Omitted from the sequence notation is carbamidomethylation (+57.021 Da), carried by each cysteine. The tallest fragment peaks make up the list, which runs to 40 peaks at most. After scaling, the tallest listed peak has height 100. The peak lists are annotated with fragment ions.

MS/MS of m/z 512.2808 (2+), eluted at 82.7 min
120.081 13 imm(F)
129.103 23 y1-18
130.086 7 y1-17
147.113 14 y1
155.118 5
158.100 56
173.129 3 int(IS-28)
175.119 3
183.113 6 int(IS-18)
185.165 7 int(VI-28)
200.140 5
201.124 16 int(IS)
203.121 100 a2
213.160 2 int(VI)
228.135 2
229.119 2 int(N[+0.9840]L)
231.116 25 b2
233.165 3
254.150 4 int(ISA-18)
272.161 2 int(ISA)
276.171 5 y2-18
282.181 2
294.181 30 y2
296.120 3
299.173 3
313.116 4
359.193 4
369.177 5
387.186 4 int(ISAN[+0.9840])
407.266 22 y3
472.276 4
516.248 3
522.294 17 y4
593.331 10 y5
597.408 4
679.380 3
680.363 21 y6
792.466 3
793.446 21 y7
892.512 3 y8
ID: MVISAN[+0.9840]LFK
Certainty: very high
Modifications: deamidation on N6
Backbone bonds with an ion: 8 of 8
Residues whose order the peaks leave open: none

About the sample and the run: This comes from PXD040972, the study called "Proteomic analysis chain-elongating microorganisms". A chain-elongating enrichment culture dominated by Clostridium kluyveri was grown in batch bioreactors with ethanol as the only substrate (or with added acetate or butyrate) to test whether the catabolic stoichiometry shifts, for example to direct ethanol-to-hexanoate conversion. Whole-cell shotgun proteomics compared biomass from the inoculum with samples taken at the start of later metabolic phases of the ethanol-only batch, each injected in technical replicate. Conditions of this sample: organism: Clostridium kluyveri-dominated enrichment culture; material: cell pellet; medium: mineral medium. Proteins were proteolysed with trypsin. Measured on Q Exactive (HCD).